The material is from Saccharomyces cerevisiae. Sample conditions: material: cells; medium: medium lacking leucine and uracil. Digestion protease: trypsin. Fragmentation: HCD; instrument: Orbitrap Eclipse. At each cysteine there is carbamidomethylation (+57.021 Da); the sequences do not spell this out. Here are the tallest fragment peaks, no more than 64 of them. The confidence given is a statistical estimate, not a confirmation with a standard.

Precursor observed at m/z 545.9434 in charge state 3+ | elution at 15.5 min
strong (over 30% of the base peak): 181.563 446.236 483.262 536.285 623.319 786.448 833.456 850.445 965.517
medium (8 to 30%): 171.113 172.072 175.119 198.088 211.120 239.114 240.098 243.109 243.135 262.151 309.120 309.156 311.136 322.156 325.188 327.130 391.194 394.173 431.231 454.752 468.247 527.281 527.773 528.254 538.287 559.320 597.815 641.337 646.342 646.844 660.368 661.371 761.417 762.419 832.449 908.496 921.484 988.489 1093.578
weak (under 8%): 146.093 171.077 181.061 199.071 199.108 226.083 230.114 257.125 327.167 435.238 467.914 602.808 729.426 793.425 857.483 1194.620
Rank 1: ESQPTQGPK(ac)IHESR - 99%
Precursor error: +4.3 ppm
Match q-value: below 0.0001
Protein: Pre-mRNA-splicing factor CWC22 (CWC22, P53333)
Protein positions: 512-525
Taxon: Saccharomyces cerevisiae
Observed mass: 1634.808 Da
Ions assigned: 175.119 (y1) | 262.151 (y2) | 391.194 (y3) | 528.254 (y4) | 641.337 (y5) | 908.496 (y7) | 454.752 (y7++) | 965.517 (y8) | 483.262 (y8++) | 1093.578 (y9) | 1194.620 (y10) | 597.815 (y10++) | 646.342 (y11++) | 431.231 (y11+++) | 623.319 (b11++) | 793.425 (y6-H2O) | 446.236 (y7-NH3++) | 538.287 (y9-H2O++) | 199.071 (b2-H2O) | 327.130 (b3-H2O) | 309.156 (internal QPT-H2O) | 325.188 (internal GPK(ac)) | 327.167 (internal QPT) | 646.844 (y11++ isotope)